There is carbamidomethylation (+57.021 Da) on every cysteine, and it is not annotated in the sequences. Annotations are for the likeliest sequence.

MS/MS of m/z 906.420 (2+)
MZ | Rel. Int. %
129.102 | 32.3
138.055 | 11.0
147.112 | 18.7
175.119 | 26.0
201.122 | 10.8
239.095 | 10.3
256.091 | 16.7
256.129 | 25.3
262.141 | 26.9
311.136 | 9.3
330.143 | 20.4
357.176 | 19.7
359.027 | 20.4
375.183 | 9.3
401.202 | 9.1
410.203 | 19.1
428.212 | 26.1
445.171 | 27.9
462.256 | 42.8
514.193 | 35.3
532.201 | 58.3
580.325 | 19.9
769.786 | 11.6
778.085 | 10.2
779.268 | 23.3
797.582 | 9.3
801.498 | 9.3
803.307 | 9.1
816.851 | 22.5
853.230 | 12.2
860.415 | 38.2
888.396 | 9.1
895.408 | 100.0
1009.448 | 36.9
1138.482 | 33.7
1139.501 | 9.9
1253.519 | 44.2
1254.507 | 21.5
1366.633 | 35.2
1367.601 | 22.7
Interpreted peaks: 175.119 -> y1 | 895.408 -> y7 | 1009.448 -> y8 | 1138.482 -> y9 | 1253.519 -> y10 | 375.183 -> b4 | 256.129 -> b3-H2O | 357.176 -> b4-H2O | 428.212 -> b5-H2O | 401.202 -> int. TALD
Best candidate: SSVTALDENPCTFQSR, probability 90%
PTMs: only the fixed ones; Elemental formula: C74H118N22O29S; From protein: Fibrous sheath-interacting protein 2 (FSIP2, Q5CZC0); Protein positions: 1889-1904; Species: Homo sapiens

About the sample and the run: This one is from Homo sapiens. Conditions of this sample: material: ejaculated spermatozoa. Enzyme used for proteolysis: trypsin. Fragmentation technique: HCD.